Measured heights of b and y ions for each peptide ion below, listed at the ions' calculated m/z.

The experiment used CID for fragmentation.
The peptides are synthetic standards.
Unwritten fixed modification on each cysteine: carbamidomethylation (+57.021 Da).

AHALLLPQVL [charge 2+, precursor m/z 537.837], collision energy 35
BEGIN PEAKS
  [209.103, 1] b2
  [231.170, 5] y2
  [280.140, 1] b3
  [310.200, 1] b6^2
  [359.229, 1] y3
  [393.224, 1] b4
  [422.756, 12] b8^2
  [456.282, 38] y4
  [472.290, 100] b9^2
  [502.319, 1] y9^2
  [506.309, 11] b5
  [569.366, 10] y5
  [619.393, 45] b6
  [682.450, 1] y6
  [716.445, 1] b7
  [795.534, 1] y7
  [844.504, 19] b8
  [866.571, 1] y8
  [943.572, 3] b9
END PEAKS

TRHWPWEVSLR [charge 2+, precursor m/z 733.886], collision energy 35
BEGIN PEAKS
  [258.156, 20] b2
  [288.203, 7] y2
  [302.177, 1] y5^2
  [339.677, 1] b5^2
  [375.235, 8] y3
  [395.215, 7] b3
  [395.216, 7] y6^2
  [443.743, 1] y7^2
  [474.303, 51] y4
  [497.238, 6] b7^2
  [546.772, 6] b8^2
  [581.294, 45] b4
  [590.288, 11] b9^2
  [603.346, 9] y5
  [605.312, 13] y9^2
  [646.830, 8] b10^2
  [678.347, 13] b5
  [683.362, 14] y10^2
  [789.425, 6] y6
  [864.426, 7] b6
  [886.478, 100] y7
  [993.469, 53] b7
  [1072.557, 38] y8
  [1092.537, 9] b8
  [1179.569, 4] b9
  [1209.616, 72] y9
  [1292.653, 20] b10
  [1365.717, 1] y10
END PEAKS

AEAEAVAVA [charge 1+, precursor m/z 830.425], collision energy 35
BEGIN PEAKS
  [260.160, 1] y3
  [272.124, 1] b3
  [359.229, 1] y4
  [401.167, 1] b4
  [430.266, 1] y5
  [472.204, 2] b5
  [559.309, 1] y6
  [571.272, 13] b6
  [630.346, 1] y7
  [642.309, 34] b7
  [741.378, 100] b8
  [759.388, 1] y8
END PEAKS

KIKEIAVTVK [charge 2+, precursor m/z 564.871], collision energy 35
BEGIN PEAKS
  [242.186, 16] b2
  [246.181, 7] y2
  [259.171, 1] y5^2
  [342.226, 2] b6^2
  [347.229, 18] y3
  [370.281, 12] b3
  [380.234, 2] y7^2
  [391.760, 2] b7^2
  [442.284, 8] b8^2
  [444.282, 38] y8^2
  [446.297, 9] y4
  [491.818, 18] b9^2
  [499.324, 11] b4
  [500.824, 60] y9^2
  [517.334, 24] y5
  [612.408, 10] b5
  [630.419, 32] y6
  [683.445, 11] b6
  [759.461, 57] y7
  [782.513, 22] b7
  [883.561, 15] b8
  [887.556, 100] y8
  [982.630, 33] b9
  [1000.640, 57] y9
END PEAKS

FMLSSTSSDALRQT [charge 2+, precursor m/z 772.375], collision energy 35
BEGIN PEAKS
  [248.124, 8] y2
  [279.116, 26] b2
  [392.200, 14] b3
  [404.225, 77] y3
  [439.222, 1] y8^2
  [479.232, 14] b4
  [517.309, 33] y4
  [533.262, 2] y10^2
  [566.264, 9] b5
  [576.778, 4] y11^2
  [588.346, 31] y5
  [633.320, 53] y12^2
  [648.816, 34] b12^2
  [667.312, 13] b6
  [698.840, 16] y13^2
  [703.373, 48] y6
  [712.846, 100] b13^2
  [754.344, 80] b7
  [790.405, 41] y7
  [841.376, 5] b8
  [877.437, 62] y8
  [956.403, 17] b9
  [978.485, 47] y9
  [1027.440, 13] b10
  [1065.517, 48] y10
  [1140.524, 38] b11
  [1152.549, 76] y11
  [1265.633, 31] y12
  [1296.625, 81] b12
  [1396.674, 1] y13
  [1424.684, 1] b13
END PEAKS

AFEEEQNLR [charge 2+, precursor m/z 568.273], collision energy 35
BEGIN PEAKS
  [175.119, 12] y1
  [219.113, 46] b2
  [265.656, 1] y4^2
  [288.203, 21] y2
  [330.177, 3] y5^2
  [348.155, 16] b3
  [402.246, 42] y3
  [459.220, 39] y7^2
  [477.198, 23] b4
  [530.305, 55] y4
  [532.754, 13] y8^2
  [606.241, 22] b5
  [659.347, 55] y5
  [734.299, 23] b6
  [788.390, 82] y6
  [848.342, 12] b7
  [917.432, 100] y7
  [961.426, 19] b8
  [1064.501, 1] y8
END PEAKS

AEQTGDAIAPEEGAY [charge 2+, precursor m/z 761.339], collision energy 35
BEGIN PEAKS
  [253.118, 3] y2
  [310.140, 5] y3
  [329.146, 1] b3
  [430.193, 4] b4
  [439.182, 7] y4
  [487.215, 2] b5
  [568.225, 4] y5
  [602.242, 7] b6
  [665.278, 70] y6
  [673.279, 6] b7
  [736.315, 100] y7
  [786.363, 81] b8
  [849.399, 6] y8
  [857.400, 67] b9
  [920.436, 8] y9
  [954.453, 8] b10
  [1035.463, 3] y10
  [1083.495, 5] b11
  [1092.484, 3] y11
  [1193.532, 2] y12
  [1212.538, 5] b12
  [1269.559, 1] b13
  [1340.596, 3] b14
END PEAKS

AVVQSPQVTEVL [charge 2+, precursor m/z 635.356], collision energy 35
BEGIN PEAKS
  [231.170, 19] y2
  [270.181, 13] b3
  [360.213, 10] y3
  [398.240, 19] b4
  [461.261, 40] y4
  [485.272, 48] b5
  [560.329, 31] y5
  [582.325, 11] b6
  [688.388, 5] y6
  [710.383, 14] b7
  [785.440, 65] y7
  [809.452, 75] b8
  [872.472, 45] y8
  [910.499, 23] b9
  [1000.531, 29] y9
  [1039.542, 100] b10
  [1138.610, 12] b11
  [1198.668, 1] y11
END PEAKS

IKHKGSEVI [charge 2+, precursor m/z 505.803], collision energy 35
BEGIN PEAKS
  [231.170, 9] y2
  [242.186, 21] b2
  [254.174, 1] b4^2
  [326.200, 1] b6^2
  [360.213, 1] y3
  [379.245, 3] b3
  [385.214, 10] y7^2
  [390.722, 5] b7^2
  [440.256, 86] b8^2
  [449.261, 32] y8^2
  [564.362, 2] b5
  [632.361, 10] y6
  [651.394, 1] b6
  [769.420, 100] y7
  [780.436, 11] b7
  [879.505, 4] b8
  [897.515, 4] y8
END PEAKS

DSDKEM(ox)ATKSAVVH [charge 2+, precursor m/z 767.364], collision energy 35
BEGIN PEAKS
  [255.145, 16] y2
  [318.093, 1] b3
  [354.214, 4] y3
  [371.216, 1] y7^2
  [397.155, 1] b7^2
  [406.735, 1] y8^2
  [425.251, 3] y4
  [446.188, 4] b4
  [480.253, 1] y9^2
  [512.283, 15] y5
  [544.774, 3] y10^2
  [555.243, 1] b10^2
  [575.231, 13] b5
  [590.761, 5] b11^2
  [608.821, 39] y11^2
  [640.295, 18] b12^2
  [640.378, 18] y6
  [666.335, 14] y12^2
  [689.830, 28] b13^2
  [709.851, 65] y13^2
  [722.266, 14] b6
  [741.425, 18] y7
  [793.303, 9] b7
  [812.462, 18] y8
  [894.351, 10] b8
  [959.498, 18] y9
  [1022.446, 15] b9
  [1088.541, 17] y10
  [1109.478, 2] b10
  [1180.515, 9] b11
  [1216.635, 4] y11
  [1279.583, 43] b12
  [1331.662, 1] y12
  [1378.652, 100] b13
END PEAKS